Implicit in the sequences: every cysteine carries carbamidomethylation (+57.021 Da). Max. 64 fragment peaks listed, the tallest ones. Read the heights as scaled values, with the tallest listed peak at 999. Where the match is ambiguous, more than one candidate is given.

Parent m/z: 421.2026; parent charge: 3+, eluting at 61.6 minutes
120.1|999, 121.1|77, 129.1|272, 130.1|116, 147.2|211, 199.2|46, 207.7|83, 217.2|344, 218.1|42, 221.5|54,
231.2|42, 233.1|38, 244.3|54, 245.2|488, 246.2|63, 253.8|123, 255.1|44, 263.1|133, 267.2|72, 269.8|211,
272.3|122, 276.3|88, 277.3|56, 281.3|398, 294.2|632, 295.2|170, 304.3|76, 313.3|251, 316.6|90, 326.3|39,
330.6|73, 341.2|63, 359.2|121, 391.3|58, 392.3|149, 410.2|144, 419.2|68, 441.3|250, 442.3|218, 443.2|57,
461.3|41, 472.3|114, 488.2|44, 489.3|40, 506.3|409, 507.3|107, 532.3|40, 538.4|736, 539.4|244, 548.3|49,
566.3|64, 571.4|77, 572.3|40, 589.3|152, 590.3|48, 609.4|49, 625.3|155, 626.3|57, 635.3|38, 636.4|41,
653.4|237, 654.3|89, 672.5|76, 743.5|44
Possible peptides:
- DKDM[Oxidation]FAPFFK	99%
PTMs: oxidation on M4; Molecular formula: C60H84N12O16S; Calculated mass: 1260.5849 Da; Bonds covered: 8 of 9; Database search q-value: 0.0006; Species: Toxoplasma gondii; Observed mass: 1260.586 Da
What each peak is:
120.1,immonium F
538.4,y4
294.2,y2
506.3,b4
129.1,y1-H2O
441.3,y3
539.4,y4 M+1
653.4,b5
269.8,y4²⁺
147.2,y1
253.8,b4²⁺
359.2,b3
507.3,b4 M+1
654.3,b5 M+1
276.3,y2-H2O
341.2,b3-H2O
244.3,b2
609.4,y5
488.2,b4-H2O
635.3,b5-H2O

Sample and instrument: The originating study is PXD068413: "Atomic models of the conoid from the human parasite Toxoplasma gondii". The sample material stems from Toxoplasma gondii. Digested with trypsin. Mass spectrometer: Orbitrap Eclipse. Low-resolution MS/MS; allow 0.5 m/z on fragment masses.